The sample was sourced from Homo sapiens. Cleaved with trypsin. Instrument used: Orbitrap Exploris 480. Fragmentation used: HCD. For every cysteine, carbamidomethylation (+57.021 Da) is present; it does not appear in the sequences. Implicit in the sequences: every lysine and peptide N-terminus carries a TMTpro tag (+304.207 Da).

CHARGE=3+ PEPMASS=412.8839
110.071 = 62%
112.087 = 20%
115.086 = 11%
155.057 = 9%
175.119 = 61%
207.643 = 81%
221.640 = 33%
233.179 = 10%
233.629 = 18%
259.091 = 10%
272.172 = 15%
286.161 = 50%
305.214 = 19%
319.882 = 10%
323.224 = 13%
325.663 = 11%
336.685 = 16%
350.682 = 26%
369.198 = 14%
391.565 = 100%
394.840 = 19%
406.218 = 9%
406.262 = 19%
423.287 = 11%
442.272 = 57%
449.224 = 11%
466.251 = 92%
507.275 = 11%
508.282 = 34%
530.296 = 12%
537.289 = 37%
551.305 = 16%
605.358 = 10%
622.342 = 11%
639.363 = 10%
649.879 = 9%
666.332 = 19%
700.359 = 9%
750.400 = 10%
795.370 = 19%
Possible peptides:
1) HEEAPGHR (confidence 0.99)
Modifications: only the fixed ones; Formula: C46[13C]7H82N16[15N]2O16; Monoisotopic mass: 1235.6332 Da; Error: -2.7 ppm; Intensity explained: 55%; Bond coverage: 6 of 7; Protein match: Cysteine and glycine-rich protein 1 (CSRP1, P21291); Location: 92-99; Species: Homo sapiens; Order not shown by the fragments: G6-H7
Ion assignments:
- y1, 175.119
- y3, 369.198
- y4, 466.251
- y4++, 233.629
- y5, 537.289
- y6, 666.332
- y7, 795.370
- b1, 442.272
- b1++, 221.640
- b2++, 286.161
- b3, 700.359
- b3++, 350.682
- y4-NH3, 449.224
- internal-EE, 259.091
- H immonium, 110.071
- R-NH3 immonium, 112.087
- cleaved tag, 305.214